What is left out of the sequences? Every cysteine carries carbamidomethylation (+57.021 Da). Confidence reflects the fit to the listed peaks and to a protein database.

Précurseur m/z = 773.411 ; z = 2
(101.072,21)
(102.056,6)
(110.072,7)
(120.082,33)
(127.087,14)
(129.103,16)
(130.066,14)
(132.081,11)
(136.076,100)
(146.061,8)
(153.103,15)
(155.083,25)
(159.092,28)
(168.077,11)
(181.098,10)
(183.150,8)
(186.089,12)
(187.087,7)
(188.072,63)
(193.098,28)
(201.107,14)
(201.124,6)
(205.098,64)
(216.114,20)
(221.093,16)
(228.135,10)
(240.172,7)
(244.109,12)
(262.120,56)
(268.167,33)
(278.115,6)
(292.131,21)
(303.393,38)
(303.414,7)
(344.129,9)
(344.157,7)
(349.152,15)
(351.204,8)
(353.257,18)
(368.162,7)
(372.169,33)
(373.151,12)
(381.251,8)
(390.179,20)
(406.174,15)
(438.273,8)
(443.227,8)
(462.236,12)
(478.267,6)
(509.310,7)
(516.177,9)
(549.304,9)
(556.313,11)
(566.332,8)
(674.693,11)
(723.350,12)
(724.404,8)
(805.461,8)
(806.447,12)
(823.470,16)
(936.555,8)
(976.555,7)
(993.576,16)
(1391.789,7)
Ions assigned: 205.098 = y1, 262.120 = y2, 390.179 = y3, 723.350 = y6, 155.083 = b2, 268.167 = b3, 381.251 = b4, 566.332 = b6, 724.404 = b8, 823.470 = b9, 936.555 = b10, 993.576 = b11, 187.087 = y1-H2O, 244.109 = y2-H2O, 372.169 = y3-H2O, 373.151 = y3-NH3, 478.267 = b5-NH3, 549.304 = b6-NH3, 805.461 = b9-H2O, 806.447 = b9-NH3, 976.555 = b11-NH3, 127.087 = a2, 240.172 = a3, 353.257 = a4, 186.089 = internal NA, 193.098 = internal GY-CO, 221.093 = internal GY, 228.135 = internal IN, 292.131 = internal YQ, 344.157 = internal NASA, 349.152 = internal GYQ, 406.174 = internal GYQG, 438.273 = internal PLIN, 462.236 = internal LGYQ, 509.310 = internal PLINA, 101.072 = Q immonium, 136.076 = Y immonium, 159.092 = W immonium
Possible sequences:
* GPLINASAVLGYQGW	99%
Mods: none
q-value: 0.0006
Protein match: Voltage-dependent anion-selective channel (porin, Q94920)
Protein positions: 134-148
Protein's organism: Drosophila melanogaster
Specificity: one end was not made by the enzyme
Order taken from the database: G1-P2, N5-A6, S7-A8

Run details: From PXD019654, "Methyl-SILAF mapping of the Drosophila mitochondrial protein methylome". Organism of origin: Drosophila melanogaster. Enzyme: trypsin. These are HCD spectra.